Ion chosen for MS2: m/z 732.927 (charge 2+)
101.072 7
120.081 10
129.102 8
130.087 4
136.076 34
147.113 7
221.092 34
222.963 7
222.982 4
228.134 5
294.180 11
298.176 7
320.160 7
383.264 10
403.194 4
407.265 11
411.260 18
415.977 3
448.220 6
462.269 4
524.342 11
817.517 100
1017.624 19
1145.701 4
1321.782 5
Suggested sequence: YGVQSIPSLIIFK (confidence 99%)
Modified residues: none | Calculated mass: 1463.8388 Da | Explained intensity: 89% | Protein: Thioredoxin (trxA2, A0A060HW80) | Residues: 74-86 | Protein's organism: Nitrososphaera viennensis | Neutral mass: 1463.839 Da
Fragment ions:
101.072,imm. Q
120.081,imm. F
129.102,y(1)-H2O
130.087,y(1)-NH3
136.076,imm. Y
147.113,y(1)
221.092,b(2)
228.134,int(VQ)
294.180,y(2)
298.176,int(SIP)
320.160,b(3)
407.265,y(3)
411.260,int(IPSL)
448.220,b(4)
524.342,int(PSLII)
817.517,y(7)
1017.624,y(9)
1145.701,y(10)

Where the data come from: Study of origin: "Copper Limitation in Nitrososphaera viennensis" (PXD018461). Species sampled: Nitrososphaera viennensis EN76. The proteins were cleaved with trypsin. The experiment used Q Exactive Plus as its mass spectrometer. The peak lists were processed by MaxQuant, which moves fragments of known charge to their 1+ m/z.